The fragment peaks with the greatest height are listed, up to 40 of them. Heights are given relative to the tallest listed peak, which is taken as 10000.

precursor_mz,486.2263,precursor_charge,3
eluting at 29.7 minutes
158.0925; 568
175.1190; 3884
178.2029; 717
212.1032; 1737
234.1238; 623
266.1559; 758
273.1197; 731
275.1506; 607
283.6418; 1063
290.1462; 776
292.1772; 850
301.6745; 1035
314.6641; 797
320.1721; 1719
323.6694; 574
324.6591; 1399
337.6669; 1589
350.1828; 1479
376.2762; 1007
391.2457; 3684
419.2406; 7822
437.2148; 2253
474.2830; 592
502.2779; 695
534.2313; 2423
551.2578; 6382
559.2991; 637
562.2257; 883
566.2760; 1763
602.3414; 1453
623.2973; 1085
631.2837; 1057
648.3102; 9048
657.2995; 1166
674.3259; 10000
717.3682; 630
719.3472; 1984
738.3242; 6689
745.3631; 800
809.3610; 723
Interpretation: RYVM(+15.99)GDAPNFDR
Confidence in the match: 0.99
PTMs: oxidation on M4
Error: +0.4 ppm
Intensity explained: 83%
Backbone bonds with an ion: 10 of 11
Protein's organism: Mus musculus
Neutral mass: 1455.657 Da
Residues whose order the peaks leave open: R1-Y2
Fragment assignments: 158.0925 [y1-NH3], 175.1190 [y1], 212.1032 [int. PN], 273.1197 [y2-NH3], 283.6418 [b4^2+], 290.1462 [y2], 292.1772 [a2], 320.1721 [b2], 324.6591 [y5^2+], 391.2457 [a3], 419.2406 [b3], 437.2148 [y3], 502.2779 [b4-CH4SO], 534.2313 [y4-NH3], 551.2578 [y4], 559.2991 [b5-CH4SO], 566.2760 [b4], 623.2973 [b5], 631.2837 [y5-NH3], 648.3102 [y5], 674.3259 [b6-CH4SO], 719.3472 [y6], 738.3242 [b6], 745.3631 [b7-CH4SO], 809.3610 [b7]

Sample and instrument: Taxon: Mus musculus. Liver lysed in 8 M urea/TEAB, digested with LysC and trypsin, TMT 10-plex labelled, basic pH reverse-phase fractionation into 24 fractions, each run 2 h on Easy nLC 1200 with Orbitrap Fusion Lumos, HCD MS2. Experimental condition: run type: fraction series; material: liver; genotype: Hlcs floxed; time: 24 h fasted; tmt mix: eGFP-injected control and iCre-injected Hlcs liver knockout; fraction: 21. Proteins were subjected to digestion with trypsin. Instrument and fragmentation method: Orbitrap Fusion Lumos, HCD.